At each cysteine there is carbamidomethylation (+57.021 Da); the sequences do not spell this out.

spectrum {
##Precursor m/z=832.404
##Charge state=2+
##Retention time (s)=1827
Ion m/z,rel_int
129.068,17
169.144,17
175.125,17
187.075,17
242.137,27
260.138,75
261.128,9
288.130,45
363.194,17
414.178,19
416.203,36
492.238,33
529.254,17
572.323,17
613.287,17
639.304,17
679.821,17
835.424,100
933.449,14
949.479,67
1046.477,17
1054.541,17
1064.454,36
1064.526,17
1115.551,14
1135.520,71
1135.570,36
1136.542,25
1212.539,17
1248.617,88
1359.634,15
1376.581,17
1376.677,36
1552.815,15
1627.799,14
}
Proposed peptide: TWQLADNPVFETSR (firm)
Mods: none
Elemental formula: C74H110N20O24
Monoisotopic mass: 1662.8002 Da
Explained intensity: 58%
Precursor neutral mass: 1662.793 Da
Order not fixed by the main ion series: T1-W2, A5-D6, P8-V9, T12-R14
Annotation:
* 260.138 = a2
* 288.130 = b2
* 363.194 = y3
* 492.238 = y4
* 639.304 = y5
* 679.821 = y12-H2O++
* 835.424 = y7
* 949.479 = y8
* 1046.477 = y9-H2O
* 1135.520 = y10
* 1248.617 = y11
* 1359.634 = y12-NH3
* 1376.677 = y12

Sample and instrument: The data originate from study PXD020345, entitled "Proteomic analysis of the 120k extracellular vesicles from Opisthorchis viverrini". The material is from Opisthorchis viverrini. Sample conditions: material: 120k extracellular vesicles from adult worm excretory/secretory products; medium: RPMI 1640 with 1% glucose; fraction: gel slice 4. Protein cleavage by trypsin. Data were collected on TripleTOF 6600.